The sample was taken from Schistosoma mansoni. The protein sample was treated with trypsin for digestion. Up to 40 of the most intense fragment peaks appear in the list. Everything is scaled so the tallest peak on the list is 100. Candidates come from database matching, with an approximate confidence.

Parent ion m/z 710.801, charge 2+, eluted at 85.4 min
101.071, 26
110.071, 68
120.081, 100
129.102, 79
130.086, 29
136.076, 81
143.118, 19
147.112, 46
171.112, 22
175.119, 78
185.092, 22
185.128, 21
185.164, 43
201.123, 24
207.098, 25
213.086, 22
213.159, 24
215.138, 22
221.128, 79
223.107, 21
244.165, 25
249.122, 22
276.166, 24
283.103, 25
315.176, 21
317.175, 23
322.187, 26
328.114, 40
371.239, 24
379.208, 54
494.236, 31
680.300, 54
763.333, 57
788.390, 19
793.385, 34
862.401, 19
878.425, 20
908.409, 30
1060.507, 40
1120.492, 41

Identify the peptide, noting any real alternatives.
#1 QGDPDDIADDFGR	99%

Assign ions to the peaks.
| m/z | ion |
|---|---|
| 175.119 | y1 |
| 379.208 | y3 |
| 494.236 | y4 |
| 680.300 | y6 |
| 793.385 | y7 |
| 908.409 | y8 |
| 1120.492 | y10 |
| 283.103 | b3-H2O |
| 101.071 | a1 |
| 328.114 | internal-DPD |
| 120.081 | immonium F |

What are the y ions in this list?
y1, y3, y4, y6, y7, y8 and y10.

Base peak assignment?
That's immonium F at m/z 120.081, in other words the immonium ion of phenylalanine.